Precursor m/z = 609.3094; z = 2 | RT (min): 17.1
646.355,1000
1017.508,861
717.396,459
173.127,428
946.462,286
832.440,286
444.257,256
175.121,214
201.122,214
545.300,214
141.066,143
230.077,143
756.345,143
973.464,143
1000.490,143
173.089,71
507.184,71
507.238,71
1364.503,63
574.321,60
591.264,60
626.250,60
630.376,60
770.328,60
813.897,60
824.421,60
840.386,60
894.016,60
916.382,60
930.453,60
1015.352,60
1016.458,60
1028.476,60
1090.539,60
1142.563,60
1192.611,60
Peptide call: SIANDATTTPAR
Confidence: 99%
Mods: none; Chemical formula: C49H84N16O20; Theoretical neutral mass: 1216.6048 Da; Matched intensity: 68%; Bonds covered: 7 of 11; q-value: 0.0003; Precursor neutral mass: 1216.604 Da; Stretches of unproven order: S1-I2, N4-D5, T9-A11
Ion assignments:
646.355,1000 [y6]
1017.508,861 [y10]
717.396,459 [y7]
173.127,428 [a2]
946.462,286 [y9]
832.440,286 [none]
444.257,256 [y4]
175.121,214 [y1]
201.122,214 [b2]
545.300,214 [y5]
141.066,143 [none]
230.077,143 [ND internal]
756.345,143 [b8-H2O]
973.464,143 [none]
1000.490,143 [none]
173.089,71 [none]
507.184,71 [none]
507.238,71 [none]
1364.503,63 [none]
574.321,60 [none]
591.264,60 [none]
626.250,60 [none]
630.376,60 [none]
770.328,60 [none]
813.897,60 [none]
824.421,60 [none]
840.386,60 [none]
894.016,60 [none]
916.382,60 [none]
930.453,60 [none]
1015.352,60 [none]
1016.458,60 [none]
1028.476,60 [none]
1090.539,60 [none]
1142.563,60 [none]
1192.611,60 [none]

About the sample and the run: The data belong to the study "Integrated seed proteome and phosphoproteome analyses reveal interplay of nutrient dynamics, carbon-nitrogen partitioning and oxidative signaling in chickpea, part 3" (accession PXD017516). Organism of origin: Cicer arietinum. Conditions of this sample: material: seed; extract: TiO2 phosphopeptide enrichment. The proteins were cleaved with trypsin. The peptides were measured on TripleTOF 6600.